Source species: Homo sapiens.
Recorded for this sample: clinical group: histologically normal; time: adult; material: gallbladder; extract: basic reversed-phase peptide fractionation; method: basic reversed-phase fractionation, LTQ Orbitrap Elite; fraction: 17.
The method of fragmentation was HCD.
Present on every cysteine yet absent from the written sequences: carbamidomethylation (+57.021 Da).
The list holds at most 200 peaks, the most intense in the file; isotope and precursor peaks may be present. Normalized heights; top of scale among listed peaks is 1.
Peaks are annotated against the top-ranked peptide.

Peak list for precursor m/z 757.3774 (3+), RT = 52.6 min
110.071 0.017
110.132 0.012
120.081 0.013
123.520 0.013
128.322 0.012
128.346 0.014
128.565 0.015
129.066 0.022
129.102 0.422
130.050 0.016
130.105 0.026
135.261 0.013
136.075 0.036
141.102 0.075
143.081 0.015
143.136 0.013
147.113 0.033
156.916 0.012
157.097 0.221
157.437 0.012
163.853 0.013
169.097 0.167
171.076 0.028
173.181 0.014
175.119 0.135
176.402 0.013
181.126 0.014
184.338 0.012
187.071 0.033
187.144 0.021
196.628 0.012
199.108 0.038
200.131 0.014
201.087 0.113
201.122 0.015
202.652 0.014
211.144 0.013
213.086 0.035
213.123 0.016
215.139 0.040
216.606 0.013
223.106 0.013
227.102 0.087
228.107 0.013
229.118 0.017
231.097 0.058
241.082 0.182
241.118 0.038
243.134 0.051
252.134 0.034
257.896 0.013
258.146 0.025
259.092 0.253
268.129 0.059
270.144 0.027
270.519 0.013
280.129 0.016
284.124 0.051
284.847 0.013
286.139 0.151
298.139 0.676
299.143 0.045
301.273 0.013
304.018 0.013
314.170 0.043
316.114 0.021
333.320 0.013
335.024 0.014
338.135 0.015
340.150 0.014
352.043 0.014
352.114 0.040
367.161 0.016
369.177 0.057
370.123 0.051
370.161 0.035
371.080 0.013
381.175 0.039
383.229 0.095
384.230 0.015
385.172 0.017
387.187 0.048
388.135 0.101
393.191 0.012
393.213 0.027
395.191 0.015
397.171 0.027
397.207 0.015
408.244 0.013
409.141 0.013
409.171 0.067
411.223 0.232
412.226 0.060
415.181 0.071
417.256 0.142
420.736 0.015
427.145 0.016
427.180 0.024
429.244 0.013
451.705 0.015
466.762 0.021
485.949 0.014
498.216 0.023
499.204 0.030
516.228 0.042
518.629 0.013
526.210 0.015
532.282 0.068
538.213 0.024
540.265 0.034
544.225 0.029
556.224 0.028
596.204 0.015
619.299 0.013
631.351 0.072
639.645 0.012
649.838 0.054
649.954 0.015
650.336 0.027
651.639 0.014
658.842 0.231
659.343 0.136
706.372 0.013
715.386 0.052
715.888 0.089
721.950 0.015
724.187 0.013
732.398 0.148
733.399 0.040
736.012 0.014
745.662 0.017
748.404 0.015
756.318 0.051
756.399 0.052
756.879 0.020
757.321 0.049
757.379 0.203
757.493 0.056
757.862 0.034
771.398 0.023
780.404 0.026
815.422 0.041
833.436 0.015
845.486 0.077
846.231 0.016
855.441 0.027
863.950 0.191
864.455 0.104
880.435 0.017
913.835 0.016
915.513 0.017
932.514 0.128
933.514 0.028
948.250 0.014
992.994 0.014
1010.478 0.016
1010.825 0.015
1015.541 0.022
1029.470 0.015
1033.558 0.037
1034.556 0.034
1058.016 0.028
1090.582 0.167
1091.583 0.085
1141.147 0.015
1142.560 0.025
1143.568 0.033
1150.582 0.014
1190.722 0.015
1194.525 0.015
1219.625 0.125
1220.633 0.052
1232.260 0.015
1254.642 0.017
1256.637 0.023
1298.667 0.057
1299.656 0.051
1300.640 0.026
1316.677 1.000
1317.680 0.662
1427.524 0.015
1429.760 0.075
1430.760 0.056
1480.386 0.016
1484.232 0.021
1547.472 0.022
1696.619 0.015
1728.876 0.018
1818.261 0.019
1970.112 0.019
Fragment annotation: 175.119 (y1), 417.256 (y3), 532.282 (y4), 631.351 (y5), 732.398 (y6), 845.486 (y7), 932.514 (y8), 466.762 (y8²⁺), 1033.558 (y9), 1090.582 (y10), 1219.625 (y11), 1316.677 (y12), 658.842 (y12²⁺), 1429.760 (y13), 715.386 (y13²⁺), 815.422 (y15²⁺), 863.950 (y16²⁺), 992.994 (y18²⁺), 157.097 (b2), 286.139 (b3), 415.181 (b4), 544.225 (b5), 1298.667 (y12-H2O), 649.838 (y12-H2O²⁺), 706.372 (y13-H2O²⁺), 771.398 (y14-NH3²⁺), 855.441 (y16-NH3²⁺), 268.129 (b3-H2O), 397.171 (b4-H2O), 526.210 (b5-H2O), 129.102 (a2), 258.146 (a3), 387.187 (a4), 516.228 (a5), 757.379 (parent³⁺), 141.102 (int PA-CO), 169.097 (int PA), 187.071 (int EG), 187.144 (int LT-CO), 199.108 (int EP-CO), 201.087 (int AE), 201.122 (int SL), 211.144 (int LP), 215.139 (int LT), 227.102 (int EP), 229.118 (int VE), 231.097 (int EE-CO), 241.082 (int EE-H2O), 243.134 (int EL), 259.092 (int EE), 280.129 (int EPA-H2O), 284.124 (int PEG), 298.139 (int EPA), 314.170 (int AEL), 370.123 (int EEE-H2O), 385.172 (int PEGT), 388.135 (int EEE), 397.207 (int LPEG), 411.223 (int PAEL), 427.180 (int EEPA), 130.105 (a2 13C), 228.107 (int EP 13C), 299.143 (int EPA 13C), 412.226 (int PAEL 13C), 650.336 (y12-H2O²⁺ 13C), 659.343 (y12²⁺ 13C), 715.888 (y13²⁺ 13C), 733.399 (y6 13C), 864.455 (y16²⁺ 13C), 933.514 (y8 13C), 1034.556 (y9 13C), 1091.583 (y10 13C), 1220.633 (y11 13C), 1317.680 (y12 13C), 1430.760 (y13 13C)
Call: GVEEEPAELPEGTSLTVDNKR (very high)
Precursor error: +1.3 ppm | Bonds covered: 17 of 20 | Protein match: Transcriptional activator protein Pur-alpha (PURA, Q00577) | Protein positions: 210-230